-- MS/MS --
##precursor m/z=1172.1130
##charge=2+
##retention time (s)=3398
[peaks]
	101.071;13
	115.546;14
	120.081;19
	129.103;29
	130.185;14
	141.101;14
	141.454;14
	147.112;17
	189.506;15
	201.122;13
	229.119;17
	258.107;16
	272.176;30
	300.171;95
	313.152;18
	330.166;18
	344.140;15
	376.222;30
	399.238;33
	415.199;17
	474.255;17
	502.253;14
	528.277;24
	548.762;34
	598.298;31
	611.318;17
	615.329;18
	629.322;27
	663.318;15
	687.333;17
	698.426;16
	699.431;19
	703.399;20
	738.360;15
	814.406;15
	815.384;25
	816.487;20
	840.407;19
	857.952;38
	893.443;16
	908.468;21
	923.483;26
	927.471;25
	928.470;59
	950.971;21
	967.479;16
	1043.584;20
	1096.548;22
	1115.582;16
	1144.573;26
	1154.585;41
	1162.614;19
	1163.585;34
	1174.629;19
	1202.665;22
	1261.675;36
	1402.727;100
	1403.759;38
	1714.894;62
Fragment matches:
129.103,y1-H2O
147.112,y1
201.122,internal VE-CO
229.119,internal VE
272.176,a2
300.171,b2
313.152,internal PTN
330.166,internal VET
376.222,y4
399.238,b3
415.199,internal WVE
528.277,b4
611.318,b5-H2O
629.322,b5
703.399,y7
816.487,y8
857.952,y16(2+)
908.468,y17(2+)
1115.582,y20(2+)
1163.585,precursor-NH3(2+)
1174.629,y11
1402.727,y13
1714.894,y16
Matches:
1) IWVETPTNPMMNIIDIVAASK (prob. 99%)
Modifications: none
Molecular formula: C105H171N25O31S2
Calculated monoisotopic mass: 2342.2014 Da
Mass error: +4.3 ppm
Intensity explained: 48%
Protein: Cystathionine gamma-lyase (Celly_1065, F0RET9)
Residues: 143-163
Protein's organism: Cellulophaga lytica
Measured neutral mass: 2342.211 Da
Specificity: one end was not made by the enzyme

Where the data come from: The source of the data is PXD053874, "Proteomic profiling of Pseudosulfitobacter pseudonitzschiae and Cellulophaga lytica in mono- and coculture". The study covers Cellulophaga lytica and Pseudosulfitobacter pseudonitzschiae. Sample details: material: cells from agar colonies; medium: RMAR agar (1.2% agar). Cleavage enzyme: trypsin. Mass spectrometer Orbitrap Exploris 480, fragmentation HCD.